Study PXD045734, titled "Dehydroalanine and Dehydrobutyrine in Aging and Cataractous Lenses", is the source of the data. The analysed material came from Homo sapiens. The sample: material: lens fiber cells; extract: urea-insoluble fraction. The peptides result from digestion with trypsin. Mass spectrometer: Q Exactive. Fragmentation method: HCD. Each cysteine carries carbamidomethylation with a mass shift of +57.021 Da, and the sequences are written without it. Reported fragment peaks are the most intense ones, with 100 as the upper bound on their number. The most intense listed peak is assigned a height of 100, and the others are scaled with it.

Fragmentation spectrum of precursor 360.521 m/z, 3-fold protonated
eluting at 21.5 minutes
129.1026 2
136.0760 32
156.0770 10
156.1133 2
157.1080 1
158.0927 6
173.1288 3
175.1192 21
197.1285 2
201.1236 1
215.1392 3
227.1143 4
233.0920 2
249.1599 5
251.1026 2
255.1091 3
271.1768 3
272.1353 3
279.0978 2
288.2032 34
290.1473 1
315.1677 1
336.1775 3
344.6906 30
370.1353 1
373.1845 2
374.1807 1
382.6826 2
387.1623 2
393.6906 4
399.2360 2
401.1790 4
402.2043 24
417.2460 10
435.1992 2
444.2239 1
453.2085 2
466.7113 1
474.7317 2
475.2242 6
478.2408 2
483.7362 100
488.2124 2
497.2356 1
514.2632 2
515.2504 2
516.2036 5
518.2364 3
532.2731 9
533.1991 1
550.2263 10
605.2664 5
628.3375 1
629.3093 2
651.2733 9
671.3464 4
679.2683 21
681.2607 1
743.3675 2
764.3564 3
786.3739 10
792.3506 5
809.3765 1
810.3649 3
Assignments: y1 +R (175.1192), y2 +L (288.2032), y3 +E (417.2460), y4 +D (532.2731), y5(2+) +R (344.6906), y6(2+) +D (402.2043), y7(2+) +Y (483.7362), b6 (792.3506), y1-H2O (157.1080), y1-NH3 (158.0927), y2-NH3 (271.1768), y3-H2O (399.2360), y4-H2O (514.2632), y4-NH3 (515.2504), y5-NH3 (671.3464), y5-NH3(2+) (336.1775), y6-NH3 (786.3739), y6-NH3(2+) (393.6906), y7-H2O(2+) (474.7317), y7-NH3(2+) (475.2242), a2 (249.1599), a6 (764.3564), internal YD-CO (251.1026), internal DR (272.1353), internal YD (279.0978), internal DRD (387.1623), internal RDE (401.1790), internal YDR (435.1992), internal DRDE (516.2036), internal YDRD (550.2263), immonium Y (136.0760)
Top hit: IYDRDELR
Certainty: high, 99%
PTMs: none | Monoisotopic mass: 1078.5407 Da | Share of listed intensity explained: 78% | Bonds covered: 7 of 7 | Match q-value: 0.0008 | Organism: Homo sapiens | Neutral mass: 1078.541 Da | Order taken from the database: none